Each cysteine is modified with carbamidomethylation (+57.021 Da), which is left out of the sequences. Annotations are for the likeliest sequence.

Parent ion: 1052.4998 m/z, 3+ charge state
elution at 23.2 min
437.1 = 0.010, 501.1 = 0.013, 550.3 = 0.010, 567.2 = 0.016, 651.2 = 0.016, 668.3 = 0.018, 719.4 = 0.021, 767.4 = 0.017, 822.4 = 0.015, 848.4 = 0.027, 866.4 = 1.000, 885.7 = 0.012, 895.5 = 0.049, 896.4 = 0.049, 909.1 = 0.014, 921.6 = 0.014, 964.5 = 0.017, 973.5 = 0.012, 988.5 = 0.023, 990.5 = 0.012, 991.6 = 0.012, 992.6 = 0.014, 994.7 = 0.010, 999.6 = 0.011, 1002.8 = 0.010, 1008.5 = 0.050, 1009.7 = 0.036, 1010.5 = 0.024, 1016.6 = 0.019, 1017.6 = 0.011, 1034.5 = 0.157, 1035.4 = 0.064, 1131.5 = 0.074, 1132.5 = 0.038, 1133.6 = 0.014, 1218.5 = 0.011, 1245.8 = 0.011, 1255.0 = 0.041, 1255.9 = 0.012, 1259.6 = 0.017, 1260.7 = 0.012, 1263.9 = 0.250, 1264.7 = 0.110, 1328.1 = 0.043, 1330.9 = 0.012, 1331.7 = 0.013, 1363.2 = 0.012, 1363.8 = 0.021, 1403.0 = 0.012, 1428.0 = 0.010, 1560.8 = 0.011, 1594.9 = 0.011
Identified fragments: none made
Peptide: unassigned

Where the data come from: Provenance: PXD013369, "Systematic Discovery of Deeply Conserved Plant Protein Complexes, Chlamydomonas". Source species: Chlamydomonas reinhardtii. Conditions of this sample: run type: fraction series; material: whole cells; fraction: 50. Protease used: trypsin. Fragmentation used: CID. Fragment tolerance: 0.5 m/z.